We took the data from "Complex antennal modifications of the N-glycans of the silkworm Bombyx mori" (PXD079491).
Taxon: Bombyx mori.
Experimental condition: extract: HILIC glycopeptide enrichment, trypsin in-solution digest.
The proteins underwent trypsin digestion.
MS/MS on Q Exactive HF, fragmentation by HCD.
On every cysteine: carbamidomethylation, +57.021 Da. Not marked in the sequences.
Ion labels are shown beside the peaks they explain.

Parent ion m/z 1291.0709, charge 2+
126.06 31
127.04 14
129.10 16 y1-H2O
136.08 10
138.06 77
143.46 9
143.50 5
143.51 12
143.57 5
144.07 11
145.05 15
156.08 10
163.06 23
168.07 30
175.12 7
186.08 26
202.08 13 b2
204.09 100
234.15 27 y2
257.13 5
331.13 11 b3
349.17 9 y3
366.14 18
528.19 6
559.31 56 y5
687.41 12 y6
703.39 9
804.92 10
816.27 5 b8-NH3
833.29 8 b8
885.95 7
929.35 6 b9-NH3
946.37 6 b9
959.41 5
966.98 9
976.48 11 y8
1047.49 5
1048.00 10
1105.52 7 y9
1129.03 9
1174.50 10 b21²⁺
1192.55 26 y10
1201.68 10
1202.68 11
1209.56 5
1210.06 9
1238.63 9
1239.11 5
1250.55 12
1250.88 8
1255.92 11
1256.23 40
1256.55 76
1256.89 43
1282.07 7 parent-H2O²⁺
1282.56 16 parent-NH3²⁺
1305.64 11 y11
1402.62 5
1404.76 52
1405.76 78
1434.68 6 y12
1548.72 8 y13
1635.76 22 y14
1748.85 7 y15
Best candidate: SNESANDDISNEISECEKPLDSK - 99%
Theoretical neutral mass: 2580.1133 Da
Precursor error: +5.4 ppm
Cleavages seen: 14 of 22
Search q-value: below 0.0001
Source protein: Golgin subfamily A conserved domain-containing protein (A0A8R2LUQ6)
Location: 487-509